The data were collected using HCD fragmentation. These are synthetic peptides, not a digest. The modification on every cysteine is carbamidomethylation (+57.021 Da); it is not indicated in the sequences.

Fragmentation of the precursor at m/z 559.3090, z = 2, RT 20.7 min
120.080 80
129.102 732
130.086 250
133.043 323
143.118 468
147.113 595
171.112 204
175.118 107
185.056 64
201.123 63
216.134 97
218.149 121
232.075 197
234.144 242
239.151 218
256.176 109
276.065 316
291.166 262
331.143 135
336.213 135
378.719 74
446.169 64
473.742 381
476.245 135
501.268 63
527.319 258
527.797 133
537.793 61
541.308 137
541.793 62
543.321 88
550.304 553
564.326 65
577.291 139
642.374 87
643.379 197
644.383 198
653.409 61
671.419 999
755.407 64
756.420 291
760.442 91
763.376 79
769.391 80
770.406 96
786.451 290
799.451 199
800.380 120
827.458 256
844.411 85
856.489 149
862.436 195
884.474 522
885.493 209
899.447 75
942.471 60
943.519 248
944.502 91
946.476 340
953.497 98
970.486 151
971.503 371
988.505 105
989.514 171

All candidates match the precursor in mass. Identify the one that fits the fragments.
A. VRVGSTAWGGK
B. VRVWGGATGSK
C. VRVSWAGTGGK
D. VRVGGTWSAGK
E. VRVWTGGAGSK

Answer: E (VRVWTGGAGSK). Per candidate, the matched b and y ions number 5 for A, 10 for B, 7 for C, 7 for D and 14 for E.

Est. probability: 0.99
Peak labels: 129.102 y(1)-H2O, 130.086 y(1)-NH3, 147.113 y(1), 216.134 y(2)-H2O, 234.144 y(2), 239.151 b(2)-NH3, 256.176 b(2), 291.166 y(3), 378.719 b(7)^2+, 476.245 y(6), 501.268 y(10)-NH3^2+, 550.304 parent-H2O^2+, 577.291 y(7), 642.374 b(5), 756.420 b(7), 763.376 y(8), 827.458 b(8), 862.436 y(9), 884.474 b(9), 953.497 b(10)-H2O, 971.503 b(10)